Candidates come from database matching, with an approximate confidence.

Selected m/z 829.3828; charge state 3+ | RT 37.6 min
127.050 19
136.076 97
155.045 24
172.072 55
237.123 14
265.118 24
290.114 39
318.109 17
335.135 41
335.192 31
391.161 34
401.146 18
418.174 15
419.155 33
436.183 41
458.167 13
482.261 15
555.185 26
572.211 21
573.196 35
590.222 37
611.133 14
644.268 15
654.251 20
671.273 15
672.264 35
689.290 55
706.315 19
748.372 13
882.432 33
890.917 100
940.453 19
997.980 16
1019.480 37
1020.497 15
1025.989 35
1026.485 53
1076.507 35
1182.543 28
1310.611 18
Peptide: GNYTGNVGNDALQYHNNTAFSTK
Certainty: 99%
Molecular formula: C106H156N32O38
Monoisotopic mass: 2485.1258 Da
Precursor mass error: +0.3 ppm
Bond coverage: 9 of 22
Source protein: Angiopoietin-related protein 7 (ANGPTL7, O43827)
Position in protein: 252-274
Fragment assignments: 335.19 [y_3], 482.26 [y_4], 882.43 [y_8], 1310.61 [y_11], 890.92 [y_16^2], 940.45 [y_17^2], 1025.99 [y_19^2], 1076.51 [y_20^2], 172.07 [b_2], 335.14 [b_3], 436.18 [b_4], 706.32 [b_7], 155.05 [b_2-NH3], 318.11 [b_3-NH3], 418.17 [b_4-H2O], 419.16 [b_4-NH3], 590.22 [b_6-NH3], 689.29 [b_7-NH3], 237.12 [int YT-CO], 265.12 [int YT], 136.08 [Imm-Y], 1026.49 [y_19^2 isotope]

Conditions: The analysed material came from Homo sapiens. MS2 fragmentation method: HCD.